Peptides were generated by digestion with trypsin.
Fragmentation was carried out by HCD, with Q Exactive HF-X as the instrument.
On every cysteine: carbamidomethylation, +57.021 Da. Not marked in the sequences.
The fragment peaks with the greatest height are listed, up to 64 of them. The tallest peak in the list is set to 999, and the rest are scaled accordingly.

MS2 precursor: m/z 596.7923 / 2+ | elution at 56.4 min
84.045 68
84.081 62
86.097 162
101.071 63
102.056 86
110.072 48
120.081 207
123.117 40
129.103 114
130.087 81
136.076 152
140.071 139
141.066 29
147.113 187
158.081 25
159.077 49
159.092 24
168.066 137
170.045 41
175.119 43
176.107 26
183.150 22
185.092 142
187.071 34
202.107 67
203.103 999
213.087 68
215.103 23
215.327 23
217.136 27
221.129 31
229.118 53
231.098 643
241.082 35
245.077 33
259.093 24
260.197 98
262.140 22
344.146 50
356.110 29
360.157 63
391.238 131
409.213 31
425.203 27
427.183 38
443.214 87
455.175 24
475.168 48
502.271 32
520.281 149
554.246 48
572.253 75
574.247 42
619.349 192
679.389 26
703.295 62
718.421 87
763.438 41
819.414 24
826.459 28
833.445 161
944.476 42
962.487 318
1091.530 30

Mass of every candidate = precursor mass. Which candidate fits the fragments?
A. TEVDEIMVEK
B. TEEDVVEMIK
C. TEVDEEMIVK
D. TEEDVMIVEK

Choice B, TEEDVVEMIK.

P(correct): 99%
Fragment matches:
E-H2O immonium 84.05
K-NH3 immonium 84.08
L/I immonium 86.10
E immonium 102.06
y1-H2O 129.10
y1-NH3 130.09
y1 147.11
a2 203.10
b2-H2O 213.09
int. DV 215.10
int. VE 229.12
b2 231.10
int. EE-H2O 241.08
int. ED 245.08
int. EE 259.09
y2 260.20
int. EDV 344.15
int. VEM 360.16
y3 391.24
int. EDVV 443.21
b4 475.17
y4-H2O 502.27
y4 520.28
y5 619.35
y6 718.42
y7 833.45
y8-H2O 944.48
y8 962.49
y9 1091.53